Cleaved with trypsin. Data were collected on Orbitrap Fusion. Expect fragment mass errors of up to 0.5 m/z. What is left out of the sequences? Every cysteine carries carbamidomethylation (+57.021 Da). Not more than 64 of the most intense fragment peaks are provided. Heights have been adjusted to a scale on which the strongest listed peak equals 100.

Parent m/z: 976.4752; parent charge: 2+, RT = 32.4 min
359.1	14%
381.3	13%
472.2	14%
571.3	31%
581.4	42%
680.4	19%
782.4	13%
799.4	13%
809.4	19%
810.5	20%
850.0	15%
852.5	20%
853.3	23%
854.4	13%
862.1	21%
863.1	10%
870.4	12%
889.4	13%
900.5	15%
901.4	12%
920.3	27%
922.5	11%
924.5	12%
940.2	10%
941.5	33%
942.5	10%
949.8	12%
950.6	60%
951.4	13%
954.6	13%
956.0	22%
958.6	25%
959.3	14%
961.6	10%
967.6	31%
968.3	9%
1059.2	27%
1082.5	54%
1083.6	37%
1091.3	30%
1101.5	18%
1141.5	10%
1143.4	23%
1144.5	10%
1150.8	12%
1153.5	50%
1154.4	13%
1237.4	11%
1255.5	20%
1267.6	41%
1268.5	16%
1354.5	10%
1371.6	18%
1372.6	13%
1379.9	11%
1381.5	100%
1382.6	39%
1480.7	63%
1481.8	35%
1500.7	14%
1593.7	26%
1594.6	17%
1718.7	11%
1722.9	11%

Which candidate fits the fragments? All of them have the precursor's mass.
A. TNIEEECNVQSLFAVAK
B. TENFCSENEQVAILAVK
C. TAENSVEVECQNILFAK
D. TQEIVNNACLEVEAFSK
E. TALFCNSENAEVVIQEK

TQEIVNNACLEVEAFSK (D). Tally of matched b and y ions: 1 for A, 0 for B, 1 for C, 22 for D and 2 for E.

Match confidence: secure, 99%
Peak annotations: 359.1 is b_3 | 381.3 is y_3 | 472.2 is b_4 | 571.3 is b_5 | 581.4 is y_5 | 680.4 is y_6 | 782.4 is b_7-17 | 799.4 is b_7 | 809.4 is y_7 | 852.5 is b_8-18 | 862.1 is y_15^2 | 870.4 is b_8 | 922.5 is y_8 | 967.6 is precursor-18^2 | 1082.5 is y_9 | 1083.6 is y_9 isotope | 1143.4 is b_10 | 1144.5 is b_10 isotope | 1153.5 is y_10 | 1154.4 is y_10 isotope | 1255.5 is b_11-17 | 1267.6 is y_11 | 1268.5 is y_11 isotope | 1354.5 is b_12-17 | 1371.6 is b_12 | 1372.6 is b_12 isotope | 1381.5 is y_12 | 1382.6 is y_12 isotope | 1480.7 is y_13 | 1481.8 is y_13 isotope | 1500.7 is b_13 | 1593.7 is y_14 | 1594.6 is y_14 isotope | 1718.7 is b_15 | 1722.9 is y_15